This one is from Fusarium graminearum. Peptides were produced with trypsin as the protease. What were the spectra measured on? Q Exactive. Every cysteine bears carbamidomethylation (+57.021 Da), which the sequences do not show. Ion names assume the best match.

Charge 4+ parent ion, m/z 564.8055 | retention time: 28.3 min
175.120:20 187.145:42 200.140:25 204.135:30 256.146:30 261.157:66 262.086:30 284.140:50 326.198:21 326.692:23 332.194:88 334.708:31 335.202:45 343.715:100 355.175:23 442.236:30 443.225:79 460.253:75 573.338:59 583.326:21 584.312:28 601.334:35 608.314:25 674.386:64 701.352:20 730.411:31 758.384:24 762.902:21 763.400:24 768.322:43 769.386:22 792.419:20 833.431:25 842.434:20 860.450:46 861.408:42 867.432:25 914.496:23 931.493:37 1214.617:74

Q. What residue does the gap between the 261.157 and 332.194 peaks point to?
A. The distance between the peaks is 71.037, which fits the residue mass of alanine (A), 71.037.

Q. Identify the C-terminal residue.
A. Residue: lysine (K).

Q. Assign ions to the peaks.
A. 204.135 (y2), 261.157 (y3), 332.194 (y4), 460.253 (y5), 573.338 (y6), 674.386 (y7), 860.450 (y9), 931.493 (y10), 1214.617 (y12), 601.334 (b5), 914.496 (b8), 842.434 (b15^2), 443.225 (y5-NH3), 762.902 (y15-H2O^2), 583.326 (b5-H2O), 833.431 (b15-H2O^2), 200.140 (internal AK), 256.146 (internal PW-CO), 284.140 (internal PW), 355.175 (internal PWA), 763.400 (y15-H2O^2 isotope)

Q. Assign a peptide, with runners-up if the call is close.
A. KKENTIEAKPWAGETLQAGGK 99%

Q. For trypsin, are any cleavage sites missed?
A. 2, located after K1 and K2.

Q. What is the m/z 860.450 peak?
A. m/z 860.450 represents y9, namely the last 9 residues (GETLQAGGK), charge 1+.

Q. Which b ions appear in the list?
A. b5, b8 and b15.

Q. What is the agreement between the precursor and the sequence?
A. Theoretical m/z 564.8050; mass error +0.8 ppm.